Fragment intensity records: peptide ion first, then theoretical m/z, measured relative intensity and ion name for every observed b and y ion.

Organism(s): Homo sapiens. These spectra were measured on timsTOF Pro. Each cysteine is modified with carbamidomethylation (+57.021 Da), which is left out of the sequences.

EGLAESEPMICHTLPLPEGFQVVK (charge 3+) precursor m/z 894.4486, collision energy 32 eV
300.155 53 b3
371.193 37 b4
452.250 77 y8^2+
500.235 31 b5
557.319 100 y10^2+
587.267 52 b6
620.377 24 y5
677.398 32 y6
716.310 55 b7
728.316 32 b13^2+
784.858 51 b14^2+
813.362 62 b8
869.471 61 y15^2+
889.926 78 b16^2+
903.493 40 y8
983.518 84 y17^2+
1048.039 36 y18^2+
1091.555 59 y19^2+
1113.630 75 y10
1156.077 60 y20^2+
1191.595 56 y21^2+

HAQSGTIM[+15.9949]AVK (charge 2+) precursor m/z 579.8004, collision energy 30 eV
695.347 100 b7
822.439 74 y8
842.383 39 b8
913.420 55 b9
1012.488 78 b10
1021.535 49 y10

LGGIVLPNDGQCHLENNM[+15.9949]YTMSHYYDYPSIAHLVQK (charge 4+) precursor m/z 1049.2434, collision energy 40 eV
341.218 51 b4
440.287 100 b5
553.371 93 b6
578.330 87 y10^2+
624.383 46 y5
650.424 46 b7
895.536 43 y8
992.589 61 y9
1155.652 9 y10

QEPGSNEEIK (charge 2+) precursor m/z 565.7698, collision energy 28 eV
258.108 43 b2
260.197 52 y2
632.325 100 y5
719.357 47 y6
776.378 21 y7
873.431 95 y8

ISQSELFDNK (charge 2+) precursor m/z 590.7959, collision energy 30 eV
261.156 60 y2
329.182 74 b3
376.183 100 y3
523.251 22 y4
545.257 48 b5
636.335 19 y5
765.378 65 y6
852.410 25 y7
980.468 48 y8
1067.500 51 y9

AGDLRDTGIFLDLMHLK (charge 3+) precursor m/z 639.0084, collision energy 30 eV
260.197 24 y2
321.194 50 y5^2+
378.707 52 y6^2+
393.691 28 b8^2+
397.256 26 y3
435.249 48 y7^2+
450.233 42 b9^2+
508.784 29 y8^2+
523.767 34 b10^2+
528.296 33 y4
580.309 32 b11^2+
593.836 32 y10^2+
628.305 38 b6
637.822 38 b12^2+
641.380 16 y5
729.353 13 b7
756.407 100 y6
786.374 50 b8
828.414 16 b15^2+
869.491 93 y7
884.956 10 b16^2+
893.980 13 y15^2+
899.458 44 b9
922.490 26 y16^2+
1016.560 37 y8
1046.526 24 b10
1129.644 2 y9
1186.665 15 y10
1274.638 10 b12

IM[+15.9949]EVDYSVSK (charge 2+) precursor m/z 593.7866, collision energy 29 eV
333.213 35 y3
390.169 49 b3
489.238 34 b4
583.309 29 y5
604.265 31 b5
698.336 49 y6
797.404 100 y7
926.447 68 y8
1073.482 47 y9

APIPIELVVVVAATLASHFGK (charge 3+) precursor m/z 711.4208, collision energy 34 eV
282.181 53 b3
351.203 42 y3
430.735 95 y8^2+
488.262 51 y4
501.772 40 y10^2+
621.361 48 b6
646.331 83 y6
650.375 90 y13^2+
699.909 82 y14^2+
734.445 63 b7
759.415 55 y7
820.972 52 y16^2+
833.513 52 b8
860.462 44 y8
926.041 100 y18^2+
931.500 53 y9
932.582 24 b9
982.583 58 y19^2+
1002.537 7 y10
1031.650 48 b10
1101.605 45 y11
1130.718 36 b11
1200.674 49 y12
1201.755 35 b12
1398.810 38 y14

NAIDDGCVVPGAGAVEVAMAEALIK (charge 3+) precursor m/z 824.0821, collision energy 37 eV
260.197 13 y2
299.171 65 b3
373.281 24 y3
414.198 34 b4
423.741 25 y8^2+
444.318 25 y4
529.225 21 b5
537.797 43 y10^2+
573.361 58 y5
586.247 48 b6
587.331 30 y11^2+
644.398 40 y6
746.277 42 b7
763.916 100 y16^2+
775.438 63 y7
813.450 41 y17^2+
845.346 60 b8
846.475 75 y8
943.000 22 y19^2+
944.414 70 b9
945.544 6 y9
1041.467 7 b10
1074.586 64 y10
1098.488 7 b11
1169.526 22 b12
1173.655 7 y11
1226.547 3 b13
1244.692 20 y12
1297.584 12 b14
1301.713 12 y13
1396.653 15 b15
1429.772 8 y15
1526.825 4 y16

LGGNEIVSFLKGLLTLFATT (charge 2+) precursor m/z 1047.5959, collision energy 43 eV
584.304 72 b6
653.350 70 y6
683.372 95 b7
770.404 77 b8
917.473 100 b9

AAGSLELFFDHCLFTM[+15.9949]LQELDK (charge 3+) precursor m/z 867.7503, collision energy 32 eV
287.135 46 b4
497.250 68 y8^2+
529.262 47 b6
594.788 47 b11^2+
642.346 24 b7
674.803 5 b12^2+
731.345 40 b13^2+
745.409 32 y6
789.414 31 b8
804.879 100 b14^2+
833.384 81 y13^2+
855.403 26 b15^2+
906.918 34 y14^2+
936.483 21 b9
980.453 26 y15^2+
985.463 5 b17^2+
993.492 49 y8
1036.995 12 y16^2+
1101.516 29 y17^2+

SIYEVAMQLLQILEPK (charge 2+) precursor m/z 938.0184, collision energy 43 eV
373.208 48 y3
493.229 100 b4
592.298 93 b5
727.435 81 y6
840.519 63 y7
953.603 86 y8
1389.745 66 b12

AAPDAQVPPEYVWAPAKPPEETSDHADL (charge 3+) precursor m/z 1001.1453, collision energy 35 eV
240.134 68 b3
355.161 61 b4
554.257 100 b6
653.325 62 b7
1016.417 57 y9
1175.055 91 y21^2+
1224.589 51 y22^2+
1288.619 58 y23^2+
1409.654 89 y13